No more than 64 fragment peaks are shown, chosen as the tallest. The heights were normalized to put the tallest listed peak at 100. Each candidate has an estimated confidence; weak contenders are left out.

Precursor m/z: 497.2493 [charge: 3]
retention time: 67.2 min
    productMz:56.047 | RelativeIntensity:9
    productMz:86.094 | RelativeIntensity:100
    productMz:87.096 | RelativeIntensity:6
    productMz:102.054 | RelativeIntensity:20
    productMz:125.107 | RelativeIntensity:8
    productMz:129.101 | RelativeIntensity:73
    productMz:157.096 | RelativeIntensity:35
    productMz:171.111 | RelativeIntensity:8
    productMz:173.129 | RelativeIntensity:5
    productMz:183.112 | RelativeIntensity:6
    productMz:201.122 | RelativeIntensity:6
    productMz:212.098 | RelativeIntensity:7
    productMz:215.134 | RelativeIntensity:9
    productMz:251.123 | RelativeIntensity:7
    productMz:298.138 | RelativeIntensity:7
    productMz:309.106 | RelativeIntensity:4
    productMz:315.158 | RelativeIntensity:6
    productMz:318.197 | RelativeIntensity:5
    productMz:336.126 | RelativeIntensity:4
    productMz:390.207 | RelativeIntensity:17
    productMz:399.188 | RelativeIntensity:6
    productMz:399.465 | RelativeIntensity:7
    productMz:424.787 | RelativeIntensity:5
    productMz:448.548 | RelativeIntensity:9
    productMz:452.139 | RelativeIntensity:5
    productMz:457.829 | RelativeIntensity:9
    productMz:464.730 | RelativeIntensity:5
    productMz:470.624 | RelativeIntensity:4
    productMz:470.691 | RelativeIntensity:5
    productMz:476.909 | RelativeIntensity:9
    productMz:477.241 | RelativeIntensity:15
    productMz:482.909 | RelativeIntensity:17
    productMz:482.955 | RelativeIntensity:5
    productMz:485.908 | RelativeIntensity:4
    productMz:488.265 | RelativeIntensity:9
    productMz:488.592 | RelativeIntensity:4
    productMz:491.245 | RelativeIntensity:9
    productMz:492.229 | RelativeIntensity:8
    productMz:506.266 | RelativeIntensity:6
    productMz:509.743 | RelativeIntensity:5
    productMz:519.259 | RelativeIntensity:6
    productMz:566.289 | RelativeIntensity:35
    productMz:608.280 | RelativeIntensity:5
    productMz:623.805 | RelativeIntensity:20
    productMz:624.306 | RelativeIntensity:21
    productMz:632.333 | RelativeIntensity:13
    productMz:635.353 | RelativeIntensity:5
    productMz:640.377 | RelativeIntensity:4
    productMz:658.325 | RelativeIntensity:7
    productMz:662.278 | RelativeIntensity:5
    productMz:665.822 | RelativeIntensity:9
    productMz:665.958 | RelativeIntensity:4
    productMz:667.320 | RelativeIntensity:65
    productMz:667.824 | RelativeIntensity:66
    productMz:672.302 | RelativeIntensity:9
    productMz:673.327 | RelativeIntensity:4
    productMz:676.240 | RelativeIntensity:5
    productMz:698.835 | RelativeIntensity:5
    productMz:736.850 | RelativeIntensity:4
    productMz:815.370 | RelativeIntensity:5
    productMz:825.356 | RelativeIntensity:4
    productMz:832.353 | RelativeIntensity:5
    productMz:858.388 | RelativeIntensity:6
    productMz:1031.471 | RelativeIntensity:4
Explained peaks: 390.207 -> y3, 519.259 -> y4, 632.333 -> y5, 509.743 -> y8 2+, 566.289 -> y9 2+, 623.805 -> y10 2+, 667.320 -> y11 2+, 157.096 -> b1, 858.388 -> b7, 251.123 -> y4-H2O 2+, 658.325 -> y11-H2O 2+, 477.241 -> b8-H2O 2+, 129.101 -> a1, 491.245 -> prec-H2O 3+, 86.094 -> imm(L/I), 102.054 -> imm(E), 87.096 -> imm(L/I) 13C, 624.306 -> y10 2+ 13C, 667.824 -> y11 2+ 13C
Call: (carb)-LSDLRDDLESQR
Probability: 85%
Mods: carbamylation on the N-terminus
Formula: C59H100N20O25
Calculated monoisotopic mass: 1488.7168 Da
Mass error: +6.2 ppm
Cleavages seen: 7 of 11
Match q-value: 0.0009
Neutral mass: 1488.726 Da

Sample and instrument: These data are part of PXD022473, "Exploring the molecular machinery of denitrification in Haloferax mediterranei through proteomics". Sample organism: Haloferax mediterranei ATCC 33500. Sample details: strain: R-4 (ATCC 33500); material: membrane fraction (detergent micelles); genotype: wild type; treatment: anaerobic with 50 mM nitrate (denitrifying); time: 6 days anaerobic incubation; medium: 20% salt water with 0.5% yeast extract; extract: Triton X-100 solubilised membrane proteins; method: reversed-phase peptide LC, positive ESI QTOF, Auto MS/MS. Cleaved with trypsin. Fragmentation = CID.